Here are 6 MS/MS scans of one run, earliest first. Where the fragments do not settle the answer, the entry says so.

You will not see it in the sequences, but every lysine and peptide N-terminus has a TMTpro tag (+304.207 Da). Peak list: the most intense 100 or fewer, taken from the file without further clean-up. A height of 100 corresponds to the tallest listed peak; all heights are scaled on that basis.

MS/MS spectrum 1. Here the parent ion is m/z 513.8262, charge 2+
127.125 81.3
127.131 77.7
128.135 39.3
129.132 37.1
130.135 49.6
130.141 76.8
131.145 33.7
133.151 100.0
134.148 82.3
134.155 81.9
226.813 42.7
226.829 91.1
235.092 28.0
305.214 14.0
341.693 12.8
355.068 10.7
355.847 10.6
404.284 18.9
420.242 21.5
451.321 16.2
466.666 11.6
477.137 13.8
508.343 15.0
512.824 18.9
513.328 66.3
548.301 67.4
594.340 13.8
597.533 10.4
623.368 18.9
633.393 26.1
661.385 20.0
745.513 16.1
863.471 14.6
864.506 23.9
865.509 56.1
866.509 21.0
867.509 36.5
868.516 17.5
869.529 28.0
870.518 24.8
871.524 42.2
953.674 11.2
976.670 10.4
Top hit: no reliable match

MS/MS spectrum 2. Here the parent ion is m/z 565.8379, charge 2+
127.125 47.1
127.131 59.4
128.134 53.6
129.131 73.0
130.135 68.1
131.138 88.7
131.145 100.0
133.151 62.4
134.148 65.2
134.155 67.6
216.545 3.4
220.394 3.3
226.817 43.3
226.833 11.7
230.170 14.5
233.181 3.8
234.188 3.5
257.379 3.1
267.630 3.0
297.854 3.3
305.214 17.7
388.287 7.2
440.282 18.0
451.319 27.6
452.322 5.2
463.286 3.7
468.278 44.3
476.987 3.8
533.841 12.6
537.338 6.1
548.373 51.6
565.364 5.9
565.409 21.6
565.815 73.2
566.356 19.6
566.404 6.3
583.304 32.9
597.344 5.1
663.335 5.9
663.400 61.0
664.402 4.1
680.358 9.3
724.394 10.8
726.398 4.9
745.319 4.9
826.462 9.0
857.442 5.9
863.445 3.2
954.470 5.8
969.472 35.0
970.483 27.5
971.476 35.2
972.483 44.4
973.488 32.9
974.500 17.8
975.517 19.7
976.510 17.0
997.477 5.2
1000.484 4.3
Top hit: unassigned

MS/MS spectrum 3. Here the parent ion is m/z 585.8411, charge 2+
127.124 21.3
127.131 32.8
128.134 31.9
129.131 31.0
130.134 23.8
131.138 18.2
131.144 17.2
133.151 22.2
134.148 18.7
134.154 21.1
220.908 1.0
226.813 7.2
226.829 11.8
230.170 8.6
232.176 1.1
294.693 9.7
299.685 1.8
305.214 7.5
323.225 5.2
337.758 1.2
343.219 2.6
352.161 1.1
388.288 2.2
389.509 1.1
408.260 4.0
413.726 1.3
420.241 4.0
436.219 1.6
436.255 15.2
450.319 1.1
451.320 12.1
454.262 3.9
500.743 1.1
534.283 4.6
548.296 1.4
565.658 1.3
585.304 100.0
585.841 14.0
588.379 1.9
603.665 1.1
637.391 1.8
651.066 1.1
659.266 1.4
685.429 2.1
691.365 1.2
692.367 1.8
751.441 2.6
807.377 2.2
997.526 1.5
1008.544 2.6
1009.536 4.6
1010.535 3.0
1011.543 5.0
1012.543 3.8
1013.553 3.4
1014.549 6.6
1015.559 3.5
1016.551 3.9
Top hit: unidentified

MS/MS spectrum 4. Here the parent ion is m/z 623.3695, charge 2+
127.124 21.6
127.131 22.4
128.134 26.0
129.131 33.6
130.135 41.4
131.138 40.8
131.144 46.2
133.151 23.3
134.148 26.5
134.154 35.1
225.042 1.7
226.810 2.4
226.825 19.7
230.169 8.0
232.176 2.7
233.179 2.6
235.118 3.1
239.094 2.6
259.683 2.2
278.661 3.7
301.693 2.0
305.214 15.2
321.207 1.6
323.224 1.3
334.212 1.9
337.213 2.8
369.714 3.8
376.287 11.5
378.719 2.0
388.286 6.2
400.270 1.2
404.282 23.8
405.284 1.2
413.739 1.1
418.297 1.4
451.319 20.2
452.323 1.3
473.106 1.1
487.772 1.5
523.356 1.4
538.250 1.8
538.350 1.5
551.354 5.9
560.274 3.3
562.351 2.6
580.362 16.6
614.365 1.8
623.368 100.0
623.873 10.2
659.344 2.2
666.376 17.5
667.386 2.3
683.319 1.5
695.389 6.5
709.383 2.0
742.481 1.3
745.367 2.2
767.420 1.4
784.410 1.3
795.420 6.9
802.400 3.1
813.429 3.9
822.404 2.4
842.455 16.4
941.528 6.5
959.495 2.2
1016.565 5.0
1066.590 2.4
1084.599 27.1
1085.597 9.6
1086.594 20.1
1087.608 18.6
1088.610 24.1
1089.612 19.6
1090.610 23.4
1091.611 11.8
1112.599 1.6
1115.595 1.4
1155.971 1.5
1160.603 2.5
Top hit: no peptide assigned

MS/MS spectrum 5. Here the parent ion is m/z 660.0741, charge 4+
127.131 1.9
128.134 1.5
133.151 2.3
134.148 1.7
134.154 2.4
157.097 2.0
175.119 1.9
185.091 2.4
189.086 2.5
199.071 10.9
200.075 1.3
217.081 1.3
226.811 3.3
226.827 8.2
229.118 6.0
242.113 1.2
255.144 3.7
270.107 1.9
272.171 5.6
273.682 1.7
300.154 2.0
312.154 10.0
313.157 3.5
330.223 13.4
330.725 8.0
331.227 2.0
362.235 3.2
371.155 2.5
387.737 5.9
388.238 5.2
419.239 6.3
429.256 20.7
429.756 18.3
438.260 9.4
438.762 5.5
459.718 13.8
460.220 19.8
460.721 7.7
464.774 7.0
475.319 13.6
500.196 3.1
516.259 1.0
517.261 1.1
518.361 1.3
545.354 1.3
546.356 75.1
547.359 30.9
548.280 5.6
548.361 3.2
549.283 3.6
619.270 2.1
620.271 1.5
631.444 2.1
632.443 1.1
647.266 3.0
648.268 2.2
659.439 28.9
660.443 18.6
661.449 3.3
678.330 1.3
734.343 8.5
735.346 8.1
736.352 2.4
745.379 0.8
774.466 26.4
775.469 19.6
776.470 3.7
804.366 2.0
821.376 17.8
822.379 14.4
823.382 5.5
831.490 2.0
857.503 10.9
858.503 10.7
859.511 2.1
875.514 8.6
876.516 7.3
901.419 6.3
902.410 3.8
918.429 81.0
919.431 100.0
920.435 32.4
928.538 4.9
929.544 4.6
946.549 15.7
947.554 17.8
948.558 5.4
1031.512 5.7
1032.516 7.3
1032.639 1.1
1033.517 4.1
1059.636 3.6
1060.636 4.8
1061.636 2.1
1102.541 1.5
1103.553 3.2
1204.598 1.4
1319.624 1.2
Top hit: unidentified
Part of the spectrum fits: GLAIDTALPSGEEFPR [z=3] - 175.119 [y1]; 272.171 [y2]; 419.239 [y3]; 475.319 [b2]; 546.356 [b3]; 548.280 [y4]; 659.439 [b4]; 734.343 [y6]; 774.466 [b5]; 821.376 [y7]; 875.514 [b6]; 918.429 [y8]; 946.549 [b7]; 1031.512 [y9]; 1059.636 [b8]

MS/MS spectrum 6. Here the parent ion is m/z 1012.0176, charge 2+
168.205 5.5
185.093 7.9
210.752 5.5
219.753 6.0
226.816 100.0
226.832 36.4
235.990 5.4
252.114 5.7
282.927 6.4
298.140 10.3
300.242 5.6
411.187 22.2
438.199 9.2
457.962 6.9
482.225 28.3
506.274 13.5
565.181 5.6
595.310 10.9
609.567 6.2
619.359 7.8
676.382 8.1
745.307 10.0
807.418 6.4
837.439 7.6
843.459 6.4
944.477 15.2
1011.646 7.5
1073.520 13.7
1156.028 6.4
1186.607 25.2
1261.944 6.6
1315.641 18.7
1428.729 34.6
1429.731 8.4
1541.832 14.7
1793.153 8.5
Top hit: no reliable match

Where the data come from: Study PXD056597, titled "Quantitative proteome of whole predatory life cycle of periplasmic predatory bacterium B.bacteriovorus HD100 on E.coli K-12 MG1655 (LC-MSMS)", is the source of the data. Species sampled: Bdellovibrio bacteriovorus HD100. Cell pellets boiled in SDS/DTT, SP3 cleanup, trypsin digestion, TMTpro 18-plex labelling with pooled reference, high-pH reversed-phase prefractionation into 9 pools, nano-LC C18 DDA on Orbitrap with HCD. Protein cleavage by trypsin. Instrument = Orbitrap Fusion Lumos.